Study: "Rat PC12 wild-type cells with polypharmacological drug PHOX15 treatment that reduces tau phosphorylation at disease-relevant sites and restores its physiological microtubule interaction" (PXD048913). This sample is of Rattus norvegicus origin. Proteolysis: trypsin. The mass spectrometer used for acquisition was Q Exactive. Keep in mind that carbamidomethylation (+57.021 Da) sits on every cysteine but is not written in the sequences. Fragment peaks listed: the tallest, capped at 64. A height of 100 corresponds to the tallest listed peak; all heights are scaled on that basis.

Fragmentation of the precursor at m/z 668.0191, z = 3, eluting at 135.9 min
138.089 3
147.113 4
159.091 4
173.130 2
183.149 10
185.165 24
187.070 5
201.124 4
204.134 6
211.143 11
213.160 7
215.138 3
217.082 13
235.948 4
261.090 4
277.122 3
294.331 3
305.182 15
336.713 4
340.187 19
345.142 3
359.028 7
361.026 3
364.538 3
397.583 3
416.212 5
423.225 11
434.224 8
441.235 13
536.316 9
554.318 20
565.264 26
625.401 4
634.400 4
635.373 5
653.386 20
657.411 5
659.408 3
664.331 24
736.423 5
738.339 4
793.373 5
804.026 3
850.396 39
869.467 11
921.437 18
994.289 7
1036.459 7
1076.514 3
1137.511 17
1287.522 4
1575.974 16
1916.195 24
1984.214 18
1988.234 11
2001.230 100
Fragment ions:
mz,ion
147.113,y(1) +K
204.134,y(2) +G
305.182,y(3) +T
434.224,y(4) +E
565.264,y(5) +M
664.331,y(6) +V
793.373,y(7) +E
850.396,y(8) +G
921.437,y(9) +A
1036.459,y(10) +D
1137.511,y(11) +T
213.160,b(2) +VL
653.386,b(6)
416.212,y(4)-H2O
635.373,b(6)-H2O
185.165,a(2)
340.187,int. PLE
345.142,int. TDAG
441.235,int. PLET
554.318,int. PLETL
Top hit: VLPLETLVTDAGEVMETGK
Estimated confidence: almost certain
Mods: none
Calculated monoisotopic mass: 2001.0340 Da
Mass error: +0.7 ppm
Explained intensity: 46%
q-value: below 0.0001
Protein: Stalled ribosome sensor GCN1 (Gcn1, F1LRI5)
Position in protein: 617-635
Species: Rattus norvegicus
Order not fixed by the main ion series: V1-L2, P3-T6, L7-V8